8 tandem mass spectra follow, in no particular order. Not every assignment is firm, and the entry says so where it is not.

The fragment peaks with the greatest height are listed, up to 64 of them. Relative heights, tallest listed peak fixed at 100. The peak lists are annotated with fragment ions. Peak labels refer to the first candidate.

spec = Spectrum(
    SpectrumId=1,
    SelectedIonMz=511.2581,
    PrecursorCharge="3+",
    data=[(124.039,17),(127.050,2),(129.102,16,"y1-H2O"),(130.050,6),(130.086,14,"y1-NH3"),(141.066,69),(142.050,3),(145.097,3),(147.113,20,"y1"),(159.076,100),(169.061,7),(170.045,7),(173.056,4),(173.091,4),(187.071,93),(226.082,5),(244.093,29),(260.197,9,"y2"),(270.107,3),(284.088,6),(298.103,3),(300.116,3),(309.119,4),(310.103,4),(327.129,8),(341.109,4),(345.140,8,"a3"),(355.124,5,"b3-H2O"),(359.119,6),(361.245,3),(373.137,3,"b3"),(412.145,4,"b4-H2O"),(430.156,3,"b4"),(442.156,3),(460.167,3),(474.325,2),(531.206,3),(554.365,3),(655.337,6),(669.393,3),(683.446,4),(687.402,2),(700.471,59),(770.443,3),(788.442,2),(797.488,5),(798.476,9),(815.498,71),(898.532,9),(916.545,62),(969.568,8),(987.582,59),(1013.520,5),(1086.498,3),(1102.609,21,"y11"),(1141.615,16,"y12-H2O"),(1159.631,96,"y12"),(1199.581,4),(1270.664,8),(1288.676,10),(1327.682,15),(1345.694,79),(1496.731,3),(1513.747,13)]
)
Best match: AE(+57.02)DGLNTTIGEGGIK
Conf.: 10%
Lower-ranked matches: AED(+57.02)GLNTTIGEGGIK (10%); (+57.02)-AEDGLNTTIGEGGIK (5%); something unlisted (75%)
These differ only in where the modification sits.

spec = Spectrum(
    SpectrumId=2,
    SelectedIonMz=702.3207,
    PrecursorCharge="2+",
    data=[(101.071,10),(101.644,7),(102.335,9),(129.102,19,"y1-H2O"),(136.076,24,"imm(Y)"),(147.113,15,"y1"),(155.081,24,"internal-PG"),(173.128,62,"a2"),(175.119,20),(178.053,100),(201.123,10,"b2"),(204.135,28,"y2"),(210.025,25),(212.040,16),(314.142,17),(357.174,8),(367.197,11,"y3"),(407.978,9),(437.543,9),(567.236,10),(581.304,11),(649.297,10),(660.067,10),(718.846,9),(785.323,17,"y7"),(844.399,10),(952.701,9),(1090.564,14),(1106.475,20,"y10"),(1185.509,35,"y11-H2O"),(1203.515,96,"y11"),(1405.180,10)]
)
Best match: TVPGTYSTDN(+0.98)YGK
Conf.: 95%
Bond coverage: 6 of 12; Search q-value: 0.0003

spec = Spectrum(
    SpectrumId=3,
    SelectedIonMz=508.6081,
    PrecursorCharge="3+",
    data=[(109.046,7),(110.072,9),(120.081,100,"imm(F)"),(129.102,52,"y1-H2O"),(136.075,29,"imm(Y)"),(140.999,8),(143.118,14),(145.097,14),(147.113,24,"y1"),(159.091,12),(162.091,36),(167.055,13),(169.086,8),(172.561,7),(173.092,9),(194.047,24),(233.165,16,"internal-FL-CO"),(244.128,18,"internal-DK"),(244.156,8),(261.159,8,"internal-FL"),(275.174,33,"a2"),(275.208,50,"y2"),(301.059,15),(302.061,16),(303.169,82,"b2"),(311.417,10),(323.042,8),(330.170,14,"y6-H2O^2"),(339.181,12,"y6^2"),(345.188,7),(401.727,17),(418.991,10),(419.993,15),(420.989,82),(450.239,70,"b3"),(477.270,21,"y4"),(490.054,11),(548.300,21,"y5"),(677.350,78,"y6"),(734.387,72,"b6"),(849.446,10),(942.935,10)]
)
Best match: (+26.02)-IYFLNGIEASDKK
Conf.: 90%
Bond coverage: 8 of 12; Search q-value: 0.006; Source protein: Tetratricopeptide repeat-containing protein (SAMN05444388_1117, A0A1M5T6F1); Organism: Flavobacterium johnsoniae

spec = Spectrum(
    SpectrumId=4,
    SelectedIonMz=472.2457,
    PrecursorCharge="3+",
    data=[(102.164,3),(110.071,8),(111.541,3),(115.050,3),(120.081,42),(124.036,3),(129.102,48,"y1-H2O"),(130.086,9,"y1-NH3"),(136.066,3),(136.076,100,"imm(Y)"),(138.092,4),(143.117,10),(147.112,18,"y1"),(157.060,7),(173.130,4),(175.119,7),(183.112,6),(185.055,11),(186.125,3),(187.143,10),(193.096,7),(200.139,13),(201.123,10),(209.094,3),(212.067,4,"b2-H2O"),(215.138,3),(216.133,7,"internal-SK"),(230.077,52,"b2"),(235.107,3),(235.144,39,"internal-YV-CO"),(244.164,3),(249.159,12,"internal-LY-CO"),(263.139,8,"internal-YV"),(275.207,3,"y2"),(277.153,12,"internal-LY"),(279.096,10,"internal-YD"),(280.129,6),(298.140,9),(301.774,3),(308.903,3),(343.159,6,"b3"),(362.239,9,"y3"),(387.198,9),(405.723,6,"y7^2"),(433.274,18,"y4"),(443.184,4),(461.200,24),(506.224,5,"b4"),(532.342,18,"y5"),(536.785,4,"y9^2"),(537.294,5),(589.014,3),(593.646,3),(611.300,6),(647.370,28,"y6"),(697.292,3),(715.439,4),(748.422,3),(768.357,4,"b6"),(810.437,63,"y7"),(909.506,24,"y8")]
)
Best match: NN(+0.98)LYVYDVASKK
Conf.: 65%
Lower-ranked matches: N(+0.98)NLYVYDVASKK (30%)
These differ only in where the modification sits.

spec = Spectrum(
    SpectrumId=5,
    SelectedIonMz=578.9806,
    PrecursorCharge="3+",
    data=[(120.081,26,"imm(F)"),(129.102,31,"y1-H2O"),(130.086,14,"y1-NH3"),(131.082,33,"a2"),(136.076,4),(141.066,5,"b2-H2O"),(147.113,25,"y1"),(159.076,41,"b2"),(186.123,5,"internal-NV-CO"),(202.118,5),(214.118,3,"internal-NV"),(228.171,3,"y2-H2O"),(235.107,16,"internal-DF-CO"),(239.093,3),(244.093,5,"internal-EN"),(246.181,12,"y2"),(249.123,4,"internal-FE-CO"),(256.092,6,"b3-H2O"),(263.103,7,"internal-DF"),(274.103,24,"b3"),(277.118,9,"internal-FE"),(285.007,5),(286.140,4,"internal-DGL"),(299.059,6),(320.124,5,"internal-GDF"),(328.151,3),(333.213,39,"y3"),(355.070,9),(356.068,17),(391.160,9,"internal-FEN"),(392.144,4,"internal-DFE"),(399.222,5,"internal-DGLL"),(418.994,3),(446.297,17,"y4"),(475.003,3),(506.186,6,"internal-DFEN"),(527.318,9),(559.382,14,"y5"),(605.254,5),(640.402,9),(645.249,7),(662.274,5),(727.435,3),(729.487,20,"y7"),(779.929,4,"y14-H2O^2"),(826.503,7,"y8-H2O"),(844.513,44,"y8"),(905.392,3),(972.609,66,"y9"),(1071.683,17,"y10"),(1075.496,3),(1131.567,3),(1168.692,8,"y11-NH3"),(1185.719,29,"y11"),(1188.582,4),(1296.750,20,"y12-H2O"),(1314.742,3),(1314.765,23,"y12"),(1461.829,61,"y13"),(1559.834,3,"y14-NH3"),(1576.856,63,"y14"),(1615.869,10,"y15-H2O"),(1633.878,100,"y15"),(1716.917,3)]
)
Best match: TGDFENVKDGLLISVK
Conf.: 99%
Bond coverage: 14 of 15; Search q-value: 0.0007; Source protein: T9SS sorting signal type C domain-containing protein (SAMN05444388_1341, A0A1M5WDX0); Organism: Flavobacterium johnsoniae

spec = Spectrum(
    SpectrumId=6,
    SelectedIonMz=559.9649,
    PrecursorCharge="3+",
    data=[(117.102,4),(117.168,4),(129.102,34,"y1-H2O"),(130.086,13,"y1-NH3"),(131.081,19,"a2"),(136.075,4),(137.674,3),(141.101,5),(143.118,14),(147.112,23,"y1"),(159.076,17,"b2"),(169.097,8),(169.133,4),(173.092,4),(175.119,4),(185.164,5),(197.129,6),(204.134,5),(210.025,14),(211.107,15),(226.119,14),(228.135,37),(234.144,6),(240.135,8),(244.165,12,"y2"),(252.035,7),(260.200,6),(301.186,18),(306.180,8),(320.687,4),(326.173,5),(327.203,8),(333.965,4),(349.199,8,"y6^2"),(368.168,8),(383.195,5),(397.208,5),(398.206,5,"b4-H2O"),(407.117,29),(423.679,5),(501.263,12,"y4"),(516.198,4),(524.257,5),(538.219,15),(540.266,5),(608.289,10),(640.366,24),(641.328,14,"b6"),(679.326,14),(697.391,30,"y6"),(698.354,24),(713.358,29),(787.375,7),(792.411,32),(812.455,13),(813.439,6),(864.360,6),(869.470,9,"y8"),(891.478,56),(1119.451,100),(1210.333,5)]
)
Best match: SAEKPQPAATPVE(+57.02)APK
Conf.: 30%
Lower-ranked matches: something unlisted (70%)

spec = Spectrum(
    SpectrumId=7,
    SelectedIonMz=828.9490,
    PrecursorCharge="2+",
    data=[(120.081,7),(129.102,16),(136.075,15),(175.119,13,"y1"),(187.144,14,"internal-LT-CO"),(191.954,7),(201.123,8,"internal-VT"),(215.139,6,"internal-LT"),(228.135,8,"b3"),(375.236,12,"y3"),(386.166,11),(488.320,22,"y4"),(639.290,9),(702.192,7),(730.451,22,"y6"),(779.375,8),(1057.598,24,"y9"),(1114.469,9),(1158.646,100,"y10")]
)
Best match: LGGDGVTNNVEILTVR
Conf.: 90%
Bond coverage: 7 of 15; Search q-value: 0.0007; Source protein: Subtilase family protein (SAMN05444388_101751, A0A1M5H8U8); Organism: Flavobacterium johnsoniae

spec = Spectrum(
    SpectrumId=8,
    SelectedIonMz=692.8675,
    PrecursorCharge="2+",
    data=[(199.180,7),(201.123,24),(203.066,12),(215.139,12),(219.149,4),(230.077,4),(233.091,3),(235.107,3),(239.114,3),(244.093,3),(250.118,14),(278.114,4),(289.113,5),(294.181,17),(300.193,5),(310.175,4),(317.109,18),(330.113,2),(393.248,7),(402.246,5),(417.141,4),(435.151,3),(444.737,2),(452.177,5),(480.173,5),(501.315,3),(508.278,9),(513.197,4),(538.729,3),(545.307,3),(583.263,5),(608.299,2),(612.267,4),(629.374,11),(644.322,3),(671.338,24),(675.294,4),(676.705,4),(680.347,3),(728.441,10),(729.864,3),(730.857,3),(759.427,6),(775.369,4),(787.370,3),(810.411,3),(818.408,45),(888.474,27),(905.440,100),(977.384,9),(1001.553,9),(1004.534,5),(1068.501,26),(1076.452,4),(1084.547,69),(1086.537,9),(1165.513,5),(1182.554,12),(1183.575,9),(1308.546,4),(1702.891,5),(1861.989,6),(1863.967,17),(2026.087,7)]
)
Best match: no peptide assigned

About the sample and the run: Species sampled: Flavobacterium johnsoniae. Digestion: trypsin. The instrument used was Q Exactive Plus. The software merged each recognised isotope cluster into one peak at charge 1.